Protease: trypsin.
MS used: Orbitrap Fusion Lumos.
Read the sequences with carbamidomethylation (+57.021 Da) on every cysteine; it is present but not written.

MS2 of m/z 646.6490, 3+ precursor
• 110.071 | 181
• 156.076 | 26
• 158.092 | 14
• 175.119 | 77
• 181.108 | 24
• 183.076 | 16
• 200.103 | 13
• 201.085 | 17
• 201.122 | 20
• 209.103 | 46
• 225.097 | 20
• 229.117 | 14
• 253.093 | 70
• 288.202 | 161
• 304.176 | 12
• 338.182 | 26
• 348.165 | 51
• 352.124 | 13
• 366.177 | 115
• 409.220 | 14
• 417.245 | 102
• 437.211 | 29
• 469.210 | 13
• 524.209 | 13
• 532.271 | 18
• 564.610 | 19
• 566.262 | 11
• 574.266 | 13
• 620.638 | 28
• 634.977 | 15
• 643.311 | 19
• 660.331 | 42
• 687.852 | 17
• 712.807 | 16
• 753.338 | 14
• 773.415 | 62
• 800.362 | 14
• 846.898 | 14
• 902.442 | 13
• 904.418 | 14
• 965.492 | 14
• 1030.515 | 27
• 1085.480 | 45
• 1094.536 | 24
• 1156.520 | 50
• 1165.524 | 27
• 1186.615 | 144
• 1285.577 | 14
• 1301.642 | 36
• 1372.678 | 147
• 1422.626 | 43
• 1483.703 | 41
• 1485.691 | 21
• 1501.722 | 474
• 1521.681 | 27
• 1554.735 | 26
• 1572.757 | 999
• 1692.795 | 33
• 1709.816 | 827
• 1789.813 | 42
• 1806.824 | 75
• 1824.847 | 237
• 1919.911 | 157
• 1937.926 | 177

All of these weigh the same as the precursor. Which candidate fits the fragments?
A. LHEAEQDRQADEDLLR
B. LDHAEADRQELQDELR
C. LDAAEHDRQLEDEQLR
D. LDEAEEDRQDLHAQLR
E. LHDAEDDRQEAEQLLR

Best fit: B

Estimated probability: 99%
Peak labels: 1572.757 [y13]; 1709.816 [y14]; 1501.722 [y12]; 1824.847 [y15]; 110.071 [H immonium]; 1937.926 [precursor]; 288.202 [y2]; 1372.678 [y11]; 1186.615 [y9]; 366.177 [b3]; 417.245 [y3]; 175.119 [y1]; 1806.824 [y15-H2O]; 253.093 [DH internal]; 773.415 [y6]; 348.165 [b3-H2O]; 209.103 [HA internal]; 660.331 [y5]; 1483.703 [y12-H2O]; 1301.642 [y10]; 1692.795 [y14-NH3]; 437.211 [b4]; 1521.681 [b13]; 1165.524 [b10]; 1030.515 [y8]; 338.182 [a3]; 1554.735 [y13-H2O]; 181.108 [HA-CO internal]; 225.097 [DH-CO internal]; 201.122 [a2]; 643.311 [y5-NH3]; 532.271 [y4]; 201.085 [AE internal]; 183.076 [AE-H2O internal]; 409.220 [a4]; 846.898 [y14-NH3++]; 158.092 [y1-NH3]; 904.418 [y15-NH3++]; 229.117 [b2]; 566.262 [b5]